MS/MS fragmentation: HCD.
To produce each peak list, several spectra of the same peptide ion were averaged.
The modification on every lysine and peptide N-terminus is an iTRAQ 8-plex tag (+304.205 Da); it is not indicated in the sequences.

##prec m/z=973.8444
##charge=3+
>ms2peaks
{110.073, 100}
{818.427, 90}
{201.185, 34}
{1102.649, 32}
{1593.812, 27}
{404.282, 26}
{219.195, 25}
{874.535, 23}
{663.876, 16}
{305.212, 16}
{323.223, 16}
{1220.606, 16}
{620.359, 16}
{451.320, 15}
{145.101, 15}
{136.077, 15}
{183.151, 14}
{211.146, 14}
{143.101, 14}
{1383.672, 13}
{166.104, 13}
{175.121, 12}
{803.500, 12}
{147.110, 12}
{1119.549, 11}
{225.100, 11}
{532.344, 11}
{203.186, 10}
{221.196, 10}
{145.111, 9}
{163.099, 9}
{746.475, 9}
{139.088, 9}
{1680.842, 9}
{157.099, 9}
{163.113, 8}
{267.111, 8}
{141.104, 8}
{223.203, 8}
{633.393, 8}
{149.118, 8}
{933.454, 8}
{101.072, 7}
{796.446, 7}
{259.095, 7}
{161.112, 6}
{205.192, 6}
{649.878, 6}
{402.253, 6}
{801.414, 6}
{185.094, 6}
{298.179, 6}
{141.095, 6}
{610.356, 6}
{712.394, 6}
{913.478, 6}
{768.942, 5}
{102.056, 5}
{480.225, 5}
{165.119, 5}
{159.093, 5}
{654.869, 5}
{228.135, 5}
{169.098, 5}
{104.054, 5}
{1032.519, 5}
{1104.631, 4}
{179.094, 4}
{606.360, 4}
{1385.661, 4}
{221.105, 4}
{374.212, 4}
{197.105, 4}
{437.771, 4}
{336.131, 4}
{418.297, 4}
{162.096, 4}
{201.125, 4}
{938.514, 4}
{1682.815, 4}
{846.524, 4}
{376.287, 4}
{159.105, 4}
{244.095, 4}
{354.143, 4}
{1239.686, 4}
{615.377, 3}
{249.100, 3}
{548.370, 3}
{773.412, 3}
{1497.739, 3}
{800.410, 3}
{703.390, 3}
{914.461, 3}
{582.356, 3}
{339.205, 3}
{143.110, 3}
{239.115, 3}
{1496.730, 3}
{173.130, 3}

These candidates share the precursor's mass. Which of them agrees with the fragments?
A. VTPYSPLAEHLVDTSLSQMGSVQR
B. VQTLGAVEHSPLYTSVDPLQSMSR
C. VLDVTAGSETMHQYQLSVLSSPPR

Option: B; peptide: VQTLGAVEHSPLYTSVDPLQSMSR. Matched ions (b and y): 4 for A, 23 for B and 3 for C.

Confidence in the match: 99%
Interpreted peaks:
ion	m/z
immonium Q	101.072
immonium E	102.056
immonium M	104.054
immonium H	110.073
immonium Y	136.077
SP-CO internal	157.099
y1	175.121
PL-CO internal	183.151
SP internal	185.094
y3++	197.105
PL internal	211.146
HS internal	225.100
GAV internal	228.135
EH-CO internal	239.115
EH-H2O internal	249.100
EH internal	267.111
SPL internal	298.179
intact tag	305.212
EHS-H2O internal	336.131
PLQ internal	339.205
EHS internal	354.143
PLY internal	374.212
a1	376.287
b1	404.282
y4	480.225
b2	532.344
b3-H2O	615.377
b9++	620.359
b3	633.393
b10-H2O++	654.869
b10++	663.876
b11-H2O++	703.390
b11++	712.394
b4	746.475
b12++	768.942
y7-H2O	800.410
y7-NH3	801.414
b5	803.500
y7	818.427
b6	874.535
y8	933.454
y9	1032.519
b8	1102.649
y10	1119.549
y11	1220.606
y12	1383.672
y13	1496.730
y13 iso1	1497.739
y14	1593.812
y15	1680.842